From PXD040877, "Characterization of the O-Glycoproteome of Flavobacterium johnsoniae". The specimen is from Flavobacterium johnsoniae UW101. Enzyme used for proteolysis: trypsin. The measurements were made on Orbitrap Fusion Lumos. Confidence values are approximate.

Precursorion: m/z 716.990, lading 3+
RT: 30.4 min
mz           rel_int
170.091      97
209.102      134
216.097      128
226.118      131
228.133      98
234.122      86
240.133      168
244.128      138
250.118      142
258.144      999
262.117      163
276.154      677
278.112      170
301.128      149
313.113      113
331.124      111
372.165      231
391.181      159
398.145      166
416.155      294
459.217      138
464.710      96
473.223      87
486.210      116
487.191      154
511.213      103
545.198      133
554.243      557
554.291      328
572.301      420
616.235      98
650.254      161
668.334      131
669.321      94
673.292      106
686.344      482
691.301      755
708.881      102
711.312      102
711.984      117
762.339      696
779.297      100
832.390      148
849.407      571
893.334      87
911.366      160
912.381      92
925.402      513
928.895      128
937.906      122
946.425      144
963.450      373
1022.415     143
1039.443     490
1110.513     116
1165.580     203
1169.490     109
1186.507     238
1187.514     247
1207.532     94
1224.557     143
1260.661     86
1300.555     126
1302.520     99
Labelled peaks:
ion	m/z
y2	276.154
y3	391.181
y4	554.243
y5	691.301
y6	762.339
y7	925.402
y8	1039.443
y9	1186.507
y10	1300.555
b3	216.097
b4	331.124
b5	459.217
b6	572.301
b7	686.344
b8	849.407
b9	963.450
b10	1110.513
b11	1224.557
y2-H2O	258.144
y5-H2O	673.292
y8-NH3	1022.415
y9-NH3	1169.490
b4-H2O	313.113
b6-H2O	554.291
b7-H2O	668.334
b7-NH3	669.321
b9-NH3	946.425
b9-H2O++	473.223
b11-NH3	1207.532
b16-NH3++	928.895
precursor-NH3+++	711.312
int. AH	209.102
int. LN	228.133
int. NF-CO	234.122
int. DK	244.128
int. NY-CO	250.118
int. NF	262.117
int. NY	278.112
int. HY	301.128
int. YAH	372.165
int. HYD	416.155
int. NYAH	486.210
int. AHYD	487.191
int. HYDE	545.198
y9 iso1	1187.514
Putative peptide: GGTDKLNYNFNYAHYDEK 0.99
Mods: none
Formula: C96H133N25O32
Monoisotopic mass: 2147.9548 Da
Explained intensity: 83%
Bond coverage: 14 of 17
Source protein: SusC-like TonB-dependent receptor (Fjoh_0185, A5FNK1)
Position in protein: 334-351
Precursor neutral mass: 2147.948 Da
Residues whose order the peaks leave open: G1-T3, E17-K18